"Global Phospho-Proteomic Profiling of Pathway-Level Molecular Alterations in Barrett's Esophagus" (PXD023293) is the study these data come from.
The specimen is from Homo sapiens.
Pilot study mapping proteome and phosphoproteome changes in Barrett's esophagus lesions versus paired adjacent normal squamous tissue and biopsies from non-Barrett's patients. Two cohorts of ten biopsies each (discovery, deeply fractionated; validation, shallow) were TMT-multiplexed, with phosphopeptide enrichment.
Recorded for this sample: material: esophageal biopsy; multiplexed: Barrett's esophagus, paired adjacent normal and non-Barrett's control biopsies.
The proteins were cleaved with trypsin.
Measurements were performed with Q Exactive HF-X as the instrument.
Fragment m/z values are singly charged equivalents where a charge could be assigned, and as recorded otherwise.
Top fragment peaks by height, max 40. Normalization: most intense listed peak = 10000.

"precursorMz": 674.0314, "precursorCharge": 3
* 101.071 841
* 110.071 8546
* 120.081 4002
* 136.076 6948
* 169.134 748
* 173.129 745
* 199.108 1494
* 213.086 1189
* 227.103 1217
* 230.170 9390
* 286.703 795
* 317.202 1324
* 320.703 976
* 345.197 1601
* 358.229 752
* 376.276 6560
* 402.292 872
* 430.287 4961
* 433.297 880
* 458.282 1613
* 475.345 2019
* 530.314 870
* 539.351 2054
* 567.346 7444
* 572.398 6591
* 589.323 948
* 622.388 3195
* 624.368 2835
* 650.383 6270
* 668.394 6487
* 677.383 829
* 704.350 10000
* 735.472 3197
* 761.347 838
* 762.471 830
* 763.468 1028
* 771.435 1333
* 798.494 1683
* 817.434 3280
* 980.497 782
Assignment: (tmt)-DIMDLYNQPEPVK(tmt)
Chance of being right: 99%
Also possible: n/a
Chemical formula: C85[13C]8H148N18[15N]2O27S | Precursor mass error: -1.4 ppm | Matched intensity: 53% | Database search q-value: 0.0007 | From protein: Interleukin-36 alpha (IL36A, Q9UHA7) | Protein's organism: Homo sapiens | Residues whose order the peaks leave open: N7-Q8, P9-E10
Fragment ions: immonium Q = 101.071, immonium Y = 136.076, int(PE-CO) = 199.108, int(PE) = 227.103, whole tag = 230.170, y(3)(2+) = 286.703, a(1) = 317.202, b(1) = 345.197, y(1) = 376.276, a(2) = 430.287, b(2) = 458.282, y(2) = 475.345, y(3) = 572.398, b(3) = 589.323, b(4) = 704.350, y(5) = 798.494, b(5) = 817.434, b(6) = 980.497